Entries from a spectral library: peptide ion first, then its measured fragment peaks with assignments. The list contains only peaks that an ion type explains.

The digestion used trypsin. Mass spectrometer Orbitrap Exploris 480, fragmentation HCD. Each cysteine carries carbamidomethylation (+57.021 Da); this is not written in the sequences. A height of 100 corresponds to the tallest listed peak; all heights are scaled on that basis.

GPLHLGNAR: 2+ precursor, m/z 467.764
127.087 53 a2
155.082 62 b2
158.092 9 y1-NH3
175.119 35 y1
223.156 15 internal LH-CO
229.130 7 y2-NH3
250.156 10 b3-H2O
251.150 19 internal LH
334.185 79 y6++
377.229 16 a4
390.727 5 y7++
405.225 15 b4
417.221 71 y4
439.257 9 y8++
490.312 9 a5
518.308 11 b5
530.305 100 y5
650.333 6 y6-NH3
667.363 86 y6
780.445 38 y7
Reliability: secure

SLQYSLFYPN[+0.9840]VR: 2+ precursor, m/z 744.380
136.076 8 Y immonium
158.093 3 y1-NH3
173.128 66 a2
175.119 18 y1
201.123 32 b2
242.149 4 internal LQ
264.135 10 internal QY-CO
274.187 100 y2
292.129 7 internal QY
312.157 5 b3-NH3
329.182 28 b3
361.153 7 internal QYS-H2O
379.163 5 internal QYS
389.214 5 y3
469.241 13 y4-NH3
486.266 30 y4
492.247 4 b4
579.280 3 b5
635.319 7 y10-H2O++
649.328 31 y5
779.376 8 y6-NH3
796.397 56 y6
909.480 35 y7
996.513 70 y8
1159.576 55 y9
1270.617 5 y10-NH3
1287.644 11 y10
Reliability: secure

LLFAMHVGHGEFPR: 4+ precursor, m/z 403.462
120.081 100 F immonium
158.092 6 y1-NH3
175.119 78 y1
199.181 20 a2
340.143 8 internal AMH
419.241 6 y3
518.260 15 y9++
583.781 9 y10++
605.301 12 y5
619.298 9 y11++
799.383 25 y7
898.453 17 y8
Reliability: secure